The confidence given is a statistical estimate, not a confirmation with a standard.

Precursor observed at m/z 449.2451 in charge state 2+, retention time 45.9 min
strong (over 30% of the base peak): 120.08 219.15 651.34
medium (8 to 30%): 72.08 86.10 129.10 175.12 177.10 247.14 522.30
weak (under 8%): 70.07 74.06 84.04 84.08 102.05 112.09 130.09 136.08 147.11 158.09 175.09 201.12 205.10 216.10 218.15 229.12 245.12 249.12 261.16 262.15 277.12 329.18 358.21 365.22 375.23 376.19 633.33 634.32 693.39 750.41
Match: FVEFLSR
Confidence: 0.99
PTMs: none | Formula: C43H64N10O11 | Calculated monoisotopic mass: 896.4756 Da | Precursor error: +0.0 ppm | Explained intensity: 82% | Bonds covered: 6 of 6 | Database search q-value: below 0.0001 | Protein match: Importin subunit alpha (PHATRDRAFT_29174, B7G5I4) | Position in protein: 134-140 | Organism: Phaeodactylum tricornutum | Measured neutral mass: 896.476 Da
Peaks accounted for: 72.08 is imm. V, 84.04 is imm. E-H2O, 86.10 is imm. L/I, 102.05 is imm. E, 112.09 is imm. R-NH3, 120.08 is imm. F, 158.09 is y1-NH3, 175.12 is y1, 201.12 is internal LS, 219.15 is a2, 229.12 is internal VE, 245.12 is y2-NH3, 247.14 is b2, 249.12 is internal EF-CO, 261.16 is internal FL, 262.15 is y2, 277.12 is internal EF, 358.21 is y3-NH3, 375.23 is y3, 376.19 is b3, 522.30 is y4, 633.33 is y5-H2O, 651.34 is y5, 750.41 is y6

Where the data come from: Sample organism: Phaeodactylum tricornutum. Recorded for this sample: material: cells. Digestion was done with trypsin. Instrument = Q Exactive Plus.